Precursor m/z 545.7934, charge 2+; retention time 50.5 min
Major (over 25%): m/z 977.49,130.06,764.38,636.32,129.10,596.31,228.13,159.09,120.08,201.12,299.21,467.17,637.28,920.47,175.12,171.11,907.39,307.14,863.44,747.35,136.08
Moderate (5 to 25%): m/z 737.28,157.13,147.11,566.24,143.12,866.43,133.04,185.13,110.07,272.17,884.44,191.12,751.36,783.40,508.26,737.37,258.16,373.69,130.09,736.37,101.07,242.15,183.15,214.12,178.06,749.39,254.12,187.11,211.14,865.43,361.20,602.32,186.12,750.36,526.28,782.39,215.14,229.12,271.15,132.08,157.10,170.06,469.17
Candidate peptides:
- IGGVQGAFWR: confident, 99%
Mods: none
Calculated monoisotopic mass: 1089.5720 Da
Precursor mass error: +0.3 ppm
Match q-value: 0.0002
Protein match: NADH dehydrogenase [ubiquinone] 1 alpha subcomplex subunit 12 (LOC116294500, A0A6P8HZ81)
Observed mass: 1089.572 Da
Assignments:
mz,ion
175.12,y1 +R
361.20,y2 +W
508.26,y3 +F
636.32,y5 +GA
764.38,y6 +Q
920.47,y8 +GV
977.49,y9 +G
171.11,b2 +IG
228.13,b3 +G
747.35,y6-17
143.12,a2
214.12,internal GGV
101.07,immonium Q
120.08,immonium F
159.09,immonium W

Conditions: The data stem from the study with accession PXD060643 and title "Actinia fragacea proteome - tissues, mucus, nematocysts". The biological source of the sample is Actinia fragacea. Recorded for this sample: material: nematocysts; extract: SDT buffer protein extract, trypsin digest. Protein digestion was performed with trypsin. The instrument used was Q Exactive HF.